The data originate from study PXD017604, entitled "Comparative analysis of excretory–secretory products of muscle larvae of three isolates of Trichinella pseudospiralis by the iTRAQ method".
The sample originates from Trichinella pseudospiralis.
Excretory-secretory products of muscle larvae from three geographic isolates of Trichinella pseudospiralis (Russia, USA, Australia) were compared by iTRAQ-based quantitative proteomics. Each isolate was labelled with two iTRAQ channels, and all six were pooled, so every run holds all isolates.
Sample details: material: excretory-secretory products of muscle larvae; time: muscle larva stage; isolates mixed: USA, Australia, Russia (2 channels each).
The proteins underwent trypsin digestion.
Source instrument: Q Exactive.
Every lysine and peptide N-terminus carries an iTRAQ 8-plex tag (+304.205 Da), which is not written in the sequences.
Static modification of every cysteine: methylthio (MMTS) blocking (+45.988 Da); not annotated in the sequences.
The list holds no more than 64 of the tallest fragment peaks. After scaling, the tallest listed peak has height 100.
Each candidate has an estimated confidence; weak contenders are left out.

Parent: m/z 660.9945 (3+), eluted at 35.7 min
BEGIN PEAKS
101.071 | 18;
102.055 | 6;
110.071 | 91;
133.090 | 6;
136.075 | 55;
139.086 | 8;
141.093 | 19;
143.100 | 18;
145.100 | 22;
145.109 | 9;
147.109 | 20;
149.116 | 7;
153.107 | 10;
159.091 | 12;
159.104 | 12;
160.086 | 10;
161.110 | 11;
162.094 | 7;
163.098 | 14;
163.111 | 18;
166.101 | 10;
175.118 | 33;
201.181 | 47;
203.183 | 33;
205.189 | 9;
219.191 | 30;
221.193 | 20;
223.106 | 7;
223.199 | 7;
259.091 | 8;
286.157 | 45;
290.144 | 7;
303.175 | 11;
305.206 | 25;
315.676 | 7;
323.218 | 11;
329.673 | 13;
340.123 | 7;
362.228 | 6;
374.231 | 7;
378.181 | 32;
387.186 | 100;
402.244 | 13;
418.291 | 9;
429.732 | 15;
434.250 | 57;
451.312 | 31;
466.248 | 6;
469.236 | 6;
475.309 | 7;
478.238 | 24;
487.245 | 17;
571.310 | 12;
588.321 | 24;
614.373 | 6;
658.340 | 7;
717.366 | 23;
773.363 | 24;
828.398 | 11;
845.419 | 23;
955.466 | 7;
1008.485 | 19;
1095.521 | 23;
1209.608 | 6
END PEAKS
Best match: Q[+0.9840]HSDISYQEWVQR
Confidence: 99%
Modified residues: deamidation on Q1
Calculated mass: 1979.9644 Da
Mass error: -1.4 ppm
Matched intensity: 58%
Source protein: Peptidase S1 domain-containing protein (T4D_7916, A0A0V1FPG5)
Species: Trichinella pseudospiralis
Order not fixed by the main ion series: none
Peaks accounted for: immonium Q = 101.071, immonium E = 102.055, immonium H = 110.071, immonium Y = 136.075, immonium W = 159.091, y1 = 175.118, b2++ = 286.157, y2 = 303.175, b3++ = 329.673, int(HSD) = 340.123, b4-H2O++ = 378.181, b4++ = 387.186, y3 = 402.244, b1 = 434.250, b6-H2O++ = 478.238, b6++ = 487.245, b2 = 571.310, y4 = 588.321, b3 = 658.340, y5 = 717.366, b4 = 773.363, y6-NH3 = 828.398, y6 = 845.419, b6-H2O = 955.466, y7 = 1008.485, y8 = 1095.521